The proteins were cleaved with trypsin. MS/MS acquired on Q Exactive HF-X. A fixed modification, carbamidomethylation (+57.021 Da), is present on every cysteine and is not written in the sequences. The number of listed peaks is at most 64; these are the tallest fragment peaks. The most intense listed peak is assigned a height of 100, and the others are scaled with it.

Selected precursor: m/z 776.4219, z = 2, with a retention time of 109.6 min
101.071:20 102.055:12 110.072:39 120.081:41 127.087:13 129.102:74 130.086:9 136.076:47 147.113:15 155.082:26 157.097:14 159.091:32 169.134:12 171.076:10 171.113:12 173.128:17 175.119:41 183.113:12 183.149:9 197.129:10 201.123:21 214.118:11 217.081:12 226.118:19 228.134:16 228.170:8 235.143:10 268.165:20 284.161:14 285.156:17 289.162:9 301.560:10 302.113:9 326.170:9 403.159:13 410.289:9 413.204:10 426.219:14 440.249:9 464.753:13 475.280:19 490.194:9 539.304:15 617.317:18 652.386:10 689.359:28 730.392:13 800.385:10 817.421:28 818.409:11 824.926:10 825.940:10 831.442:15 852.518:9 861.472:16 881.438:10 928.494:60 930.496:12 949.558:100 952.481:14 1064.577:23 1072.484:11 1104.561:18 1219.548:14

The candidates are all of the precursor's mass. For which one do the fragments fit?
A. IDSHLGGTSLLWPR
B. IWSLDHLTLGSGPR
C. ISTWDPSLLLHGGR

Answer: C

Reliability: 90%
Fragment matches:
mz,ion
110.072,H immonium
159.091,W immonium
173.128,a2
175.119,y1
183.113,b2-H2O
201.123,b2
284.161,b3-H2O
289.162,y3
403.159,int(TWD)
413.204,int(DPSL)
426.219,y4
475.280,y9 2+
490.194,int(STWD)
539.304,y5
617.317,y11-NH3 2+
652.386,y6
689.359,b13 2+
949.558,y9
1064.577,y10